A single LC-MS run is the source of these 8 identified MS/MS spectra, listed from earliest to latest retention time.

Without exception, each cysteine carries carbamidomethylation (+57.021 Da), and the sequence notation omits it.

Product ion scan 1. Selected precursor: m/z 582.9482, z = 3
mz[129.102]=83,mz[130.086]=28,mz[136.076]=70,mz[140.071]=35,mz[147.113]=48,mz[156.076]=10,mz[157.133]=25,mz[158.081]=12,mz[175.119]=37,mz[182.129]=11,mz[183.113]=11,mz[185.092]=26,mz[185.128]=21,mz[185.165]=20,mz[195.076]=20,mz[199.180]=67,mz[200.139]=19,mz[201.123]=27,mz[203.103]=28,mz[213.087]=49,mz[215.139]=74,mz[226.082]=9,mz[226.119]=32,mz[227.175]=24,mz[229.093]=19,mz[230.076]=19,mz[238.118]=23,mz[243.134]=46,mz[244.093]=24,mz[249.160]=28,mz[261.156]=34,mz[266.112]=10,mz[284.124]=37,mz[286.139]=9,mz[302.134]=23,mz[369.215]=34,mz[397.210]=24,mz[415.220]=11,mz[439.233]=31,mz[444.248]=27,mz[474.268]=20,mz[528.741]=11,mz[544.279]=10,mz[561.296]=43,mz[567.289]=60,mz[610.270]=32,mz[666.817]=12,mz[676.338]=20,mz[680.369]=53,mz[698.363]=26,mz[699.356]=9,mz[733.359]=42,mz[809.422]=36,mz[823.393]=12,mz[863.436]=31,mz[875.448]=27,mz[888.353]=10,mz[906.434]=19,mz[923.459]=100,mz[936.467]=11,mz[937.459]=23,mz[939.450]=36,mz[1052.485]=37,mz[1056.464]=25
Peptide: ETALLYDDQHSAAANK - very strong
PTMs: none; Mass error: +0.4 ppm; Intensity explained: 33%; Measured neutral mass: 1745.823 Da
Explained peaks:
- y1-H2O, 129.102
- y1-NH3, 130.086
- immonium Y, 136.076
- y1, 147.113
- a2, 203.103
- b2-H2O, 213.087
- y2, 261.156
- b3-H2O, 284.124
- b3, 302.134
- b4-H2O, 397.210
- b4, 415.220
- y5, 474.268
- y10++, 528.741
- y6-NH3, 544.279
- y6, 561.296
- y11++, 610.270
- y12++, 666.817
- y7, 698.363
- y10, 1056.464

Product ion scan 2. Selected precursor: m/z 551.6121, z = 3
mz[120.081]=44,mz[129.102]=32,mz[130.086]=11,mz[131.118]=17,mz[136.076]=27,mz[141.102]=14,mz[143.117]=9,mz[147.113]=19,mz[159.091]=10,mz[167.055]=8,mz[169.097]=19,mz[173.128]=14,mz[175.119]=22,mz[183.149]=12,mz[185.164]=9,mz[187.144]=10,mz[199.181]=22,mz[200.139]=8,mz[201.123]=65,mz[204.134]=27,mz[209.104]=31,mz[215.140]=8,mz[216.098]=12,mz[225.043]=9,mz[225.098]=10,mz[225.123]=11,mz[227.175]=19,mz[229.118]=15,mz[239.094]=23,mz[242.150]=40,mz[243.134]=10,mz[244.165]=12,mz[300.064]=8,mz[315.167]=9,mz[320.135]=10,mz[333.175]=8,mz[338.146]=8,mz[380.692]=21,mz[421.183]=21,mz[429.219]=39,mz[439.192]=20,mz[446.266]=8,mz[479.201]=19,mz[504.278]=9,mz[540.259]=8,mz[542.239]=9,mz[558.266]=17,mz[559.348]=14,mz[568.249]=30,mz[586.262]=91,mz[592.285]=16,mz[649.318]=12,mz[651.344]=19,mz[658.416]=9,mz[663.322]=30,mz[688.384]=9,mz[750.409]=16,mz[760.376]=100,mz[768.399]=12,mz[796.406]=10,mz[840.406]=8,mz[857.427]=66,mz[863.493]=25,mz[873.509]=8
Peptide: HAETFPIPPAICSGR - very strong
PTMs: only the fixed ones; Mass error: +0.2 ppm; Intensity explained: 50%; Species: Glycine max; Measured neutral mass: 1651.814 Da
Explained peaks:
- immonium F, 120.081
- int(PA-CO), 141.102
- int(PA), 169.097
- y1, 175.119
- b2, 209.104
- b3-H2O, 320.135
- b3, 338.146
- y7++, 380.692
- b4-H2O, 421.183
- y8++, 429.219
- b4, 439.192
- y4, 479.201
- a5, 558.266
- b5-H2O, 568.249
- b5, 586.262
- y5, 592.285
- y6, 663.322
- y7, 760.376
- a7, 768.399
- b7, 796.406
- y8-NH3, 840.406
- y8, 857.427

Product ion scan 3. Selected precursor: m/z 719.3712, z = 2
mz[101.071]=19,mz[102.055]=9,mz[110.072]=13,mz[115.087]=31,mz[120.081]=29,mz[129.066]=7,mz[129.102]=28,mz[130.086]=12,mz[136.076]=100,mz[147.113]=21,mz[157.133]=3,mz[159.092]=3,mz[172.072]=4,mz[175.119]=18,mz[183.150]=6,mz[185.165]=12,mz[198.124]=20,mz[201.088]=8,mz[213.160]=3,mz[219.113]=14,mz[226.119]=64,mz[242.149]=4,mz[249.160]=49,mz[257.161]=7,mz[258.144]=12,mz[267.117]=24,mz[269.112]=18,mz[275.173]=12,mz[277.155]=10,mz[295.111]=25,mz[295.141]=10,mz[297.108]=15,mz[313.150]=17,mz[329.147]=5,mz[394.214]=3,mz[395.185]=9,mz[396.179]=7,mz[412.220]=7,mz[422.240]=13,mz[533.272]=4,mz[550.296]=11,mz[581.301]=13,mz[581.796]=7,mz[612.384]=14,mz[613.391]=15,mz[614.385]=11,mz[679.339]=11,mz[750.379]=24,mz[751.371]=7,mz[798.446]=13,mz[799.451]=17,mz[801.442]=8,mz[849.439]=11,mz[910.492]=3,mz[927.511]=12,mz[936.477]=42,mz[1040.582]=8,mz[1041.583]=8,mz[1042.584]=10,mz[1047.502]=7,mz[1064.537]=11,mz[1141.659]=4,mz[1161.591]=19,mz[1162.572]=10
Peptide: YLPQSVAEQFQK - very strong
PTMs: none; Mass error: -1.5 ppm; Intensity explained: 62%; Measured neutral mass: 1436.728 Da
Explained peaks:
- immonium Q, 101.071
- immonium E, 102.055
- immonium F, 120.081
- y1-H2O, 129.102
- y1-NH3, 130.086
- immonium Y, 136.076
- y1, 147.113
- int(PQ-CO), 198.124
- int(AE), 201.088
- int(PQ), 226.119
- a2, 249.160
- y2-H2O, 257.161
- y2-NH3, 258.144
- y2, 275.173
- b2, 277.155
- int(PQS-H2O), 295.141
- int(PQS), 313.150
- int(AEQ), 329.147
- int(PQSV), 412.220
- y3, 422.240
- y4-NH3, 533.272
- y4, 550.296
- y10++, 581.301
- y5, 679.339
- y6, 750.379
- y7, 849.439
- y8, 936.477
- y9-NH3, 1047.502
- y9, 1064.537
- y10, 1161.591

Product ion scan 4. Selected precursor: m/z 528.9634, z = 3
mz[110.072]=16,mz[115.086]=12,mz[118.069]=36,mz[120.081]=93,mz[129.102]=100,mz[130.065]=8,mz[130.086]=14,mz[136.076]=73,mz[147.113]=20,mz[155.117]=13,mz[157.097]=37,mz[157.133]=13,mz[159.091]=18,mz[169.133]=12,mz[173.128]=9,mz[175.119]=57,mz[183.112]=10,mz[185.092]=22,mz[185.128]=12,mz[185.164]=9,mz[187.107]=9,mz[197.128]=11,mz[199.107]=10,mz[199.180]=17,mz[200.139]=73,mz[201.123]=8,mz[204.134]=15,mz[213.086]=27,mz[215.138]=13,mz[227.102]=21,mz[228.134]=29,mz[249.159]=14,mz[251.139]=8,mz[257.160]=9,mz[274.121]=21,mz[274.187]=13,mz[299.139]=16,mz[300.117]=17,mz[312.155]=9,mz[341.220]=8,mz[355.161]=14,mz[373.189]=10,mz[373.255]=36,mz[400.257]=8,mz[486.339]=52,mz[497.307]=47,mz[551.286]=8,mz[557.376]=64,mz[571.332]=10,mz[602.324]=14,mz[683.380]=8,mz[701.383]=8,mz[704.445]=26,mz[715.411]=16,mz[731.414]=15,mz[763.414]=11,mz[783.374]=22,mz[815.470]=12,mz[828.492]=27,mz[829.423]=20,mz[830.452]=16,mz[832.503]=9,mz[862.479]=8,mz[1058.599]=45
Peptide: SPDVKPEQFAIVVR - very strong
PTMs: none; Mass error: +0.8 ppm; Intensity explained: 36%; Measured neutral mass: 1583.868 Da
Explained peaks:
- immonium F, 120.081
- a2, 157.097
- y1, 175.119
- b2, 185.092
- y2-NH3, 257.160
- y2, 274.187
- b3, 300.117
- int(PDV), 312.155
- int(PEQ), 355.161
- y3, 373.255
- y4, 486.339
- y5, 557.376
- y6, 704.445
- y7-NH3, 815.470
- y7, 832.503
- y9, 1058.599

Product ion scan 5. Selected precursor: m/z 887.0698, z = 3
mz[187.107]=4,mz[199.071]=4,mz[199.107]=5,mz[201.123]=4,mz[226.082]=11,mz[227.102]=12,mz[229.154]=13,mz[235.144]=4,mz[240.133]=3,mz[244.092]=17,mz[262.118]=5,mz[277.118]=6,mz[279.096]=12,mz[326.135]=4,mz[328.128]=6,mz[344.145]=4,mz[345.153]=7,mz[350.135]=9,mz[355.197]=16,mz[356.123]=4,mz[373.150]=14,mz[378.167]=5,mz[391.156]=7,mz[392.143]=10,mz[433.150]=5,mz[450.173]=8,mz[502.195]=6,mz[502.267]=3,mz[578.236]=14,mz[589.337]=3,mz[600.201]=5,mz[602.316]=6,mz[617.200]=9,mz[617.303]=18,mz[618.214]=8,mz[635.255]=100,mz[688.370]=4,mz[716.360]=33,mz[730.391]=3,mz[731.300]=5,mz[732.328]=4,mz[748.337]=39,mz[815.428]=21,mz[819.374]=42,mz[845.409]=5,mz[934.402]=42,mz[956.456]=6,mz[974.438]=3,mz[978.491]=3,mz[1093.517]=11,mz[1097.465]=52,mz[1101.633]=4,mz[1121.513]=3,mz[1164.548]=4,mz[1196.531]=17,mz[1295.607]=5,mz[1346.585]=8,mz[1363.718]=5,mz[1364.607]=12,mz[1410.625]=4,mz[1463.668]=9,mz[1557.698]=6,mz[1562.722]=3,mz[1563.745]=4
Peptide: ENFEDLPEKFDVVYDAIGQCDR - very strong
PTMs: only the fixed ones; Mass error: -1.2 ppm; Intensity explained: 75%; Measured neutral mass: 2658.188 Da
Explained peaks:
- int(PE-CO), 199.107
- b2-H2O, 226.082
- int(PE), 227.102
- b2, 244.092
- int(NF), 262.118
- int(FE), 277.118
- int(YD), 279.096
- int(YDA), 350.135
- int(PEK), 355.197
- b3-H2O, 373.150
- int(VYD), 378.167
- b3, 391.156
- int(FED), 392.143
- y3-NH3, 433.150
- y3, 450.173
- b4-H2O, 502.195
- int(PEKF), 502.267
- y4, 578.236
- y5, 635.255
- int(PEKFDV), 716.360
- b12++, 732.328
- y6, 748.337
- y7, 819.374
- y8, 934.402
- y16++, 956.456
- y9, 1097.465
- y10, 1196.531
- y11, 1295.607
- b11-H2O, 1346.585
- b11, 1364.607
- y12, 1410.625
- b12, 1463.668
- y13, 1557.698
- b13, 1562.722

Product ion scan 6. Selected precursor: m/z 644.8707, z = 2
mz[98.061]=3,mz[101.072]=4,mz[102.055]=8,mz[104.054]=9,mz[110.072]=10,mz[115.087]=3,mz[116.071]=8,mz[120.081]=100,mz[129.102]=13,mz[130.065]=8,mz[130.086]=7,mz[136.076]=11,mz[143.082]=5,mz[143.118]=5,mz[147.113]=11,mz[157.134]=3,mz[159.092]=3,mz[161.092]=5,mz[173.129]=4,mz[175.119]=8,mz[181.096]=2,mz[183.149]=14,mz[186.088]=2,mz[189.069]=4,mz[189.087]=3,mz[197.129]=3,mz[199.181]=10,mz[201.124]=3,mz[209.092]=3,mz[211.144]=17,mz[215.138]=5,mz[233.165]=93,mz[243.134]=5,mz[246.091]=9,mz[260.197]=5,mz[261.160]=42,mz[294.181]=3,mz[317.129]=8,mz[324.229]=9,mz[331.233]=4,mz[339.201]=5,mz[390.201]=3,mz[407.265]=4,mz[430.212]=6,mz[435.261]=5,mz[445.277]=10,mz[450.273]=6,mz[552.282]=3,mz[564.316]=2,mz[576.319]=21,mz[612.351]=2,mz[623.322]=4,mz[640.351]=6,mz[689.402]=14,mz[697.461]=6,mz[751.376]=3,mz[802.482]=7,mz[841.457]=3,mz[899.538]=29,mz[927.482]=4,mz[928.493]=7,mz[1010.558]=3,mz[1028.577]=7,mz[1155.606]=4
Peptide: FLEPLIMNALK - very strong
PTMs: none; Mass error: +0.6 ppm; Intensity explained: 74%; Measured neutral mass: 1287.727 Da
Explained peaks:
- immonium E, 102.055
- immonium M, 104.054
- immonium F, 120.081
- y1-H2O, 129.102
- y1-NH3, 130.086
- y1, 147.113
- int(PL-CO), 183.149
- int(NA), 186.088
- int(PL), 211.144
- int(LE-CO), 215.138
- a2, 233.165
- int(LE), 243.134
- int(MN), 246.091
- y2, 260.197
- b2, 261.160
- int(MNA), 317.129
- int(PLI), 324.229
- y3, 331.233
- b3, 390.201
- int(IMNA), 430.212
- y4, 445.277
- y8++, 450.273
- y5, 576.319
- int(PLIMNA), 640.351
- y6, 689.402
- y7, 802.482
- y8, 899.538
- y9, 1028.577

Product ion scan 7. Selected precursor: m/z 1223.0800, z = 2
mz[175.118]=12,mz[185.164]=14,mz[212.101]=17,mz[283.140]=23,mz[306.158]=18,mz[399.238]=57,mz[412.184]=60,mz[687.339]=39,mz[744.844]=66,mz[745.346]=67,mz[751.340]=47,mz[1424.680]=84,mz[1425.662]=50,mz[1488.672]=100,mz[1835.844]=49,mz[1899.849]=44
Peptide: LVWFPNAEPPEWLDGSM(ox)IGDR - strong
PTMs: oxidation on M17; Mass error: -0.7 ppm; Intensity explained: 91%; Measured neutral mass: 2444.145 Da
Explained peaks:
- y1, 175.118
- a2, 185.164
- int(PN), 212.101
- int(PNA), 283.140
- b3, 399.238
- int(PNAE), 412.184
- y7-CH4SO, 687.339
- y13++, 744.844
- y13++ iso1, 745.346
- y7, 751.340
- y13-CH4SO, 1424.680
- y13, 1488.672
- y17-CH4SO, 1835.844
- y17, 1899.849

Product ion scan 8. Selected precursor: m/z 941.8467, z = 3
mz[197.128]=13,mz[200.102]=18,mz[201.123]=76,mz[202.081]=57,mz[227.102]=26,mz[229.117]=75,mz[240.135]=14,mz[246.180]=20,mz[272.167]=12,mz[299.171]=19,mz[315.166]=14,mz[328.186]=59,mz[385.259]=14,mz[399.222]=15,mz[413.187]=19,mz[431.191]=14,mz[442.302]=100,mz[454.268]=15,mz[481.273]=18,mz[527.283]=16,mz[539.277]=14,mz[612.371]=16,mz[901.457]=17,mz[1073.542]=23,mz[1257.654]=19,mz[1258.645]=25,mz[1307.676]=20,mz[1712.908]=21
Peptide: DIVAQIISASIAGDLVLATAYSHELPR - strong
PTMs: none; Mass error: +0.2 ppm; Intensity explained: 50%; Measured neutral mass: 2822.518 Da
Explained peaks:
- int(AQ), 200.102
- a2, 201.123
- b2, 229.117
- y2, 272.167
- int(VAQ), 299.171
- b3, 328.186
- y3, 385.259
- b4, 399.222
- b5, 527.283
- y7, 901.457
- y9, 1073.542
- y11, 1257.654
- y16, 1712.908

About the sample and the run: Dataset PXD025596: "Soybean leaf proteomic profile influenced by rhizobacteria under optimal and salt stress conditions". Derived from Glycine max. Leaf protein extracted with a plant total protein kit after methanol/acetone washes, tryptic digestion, shotgun LC-MS/MS on Orbitrap, Mascot search against soybean RefSeq. Sample details: material: leaf; setting: growth chamber, vermiculite; time: 28 days after planting. The protein sample was treated with trypsin for digestion. Measurements were performed with Q Exactive HF as the instrument.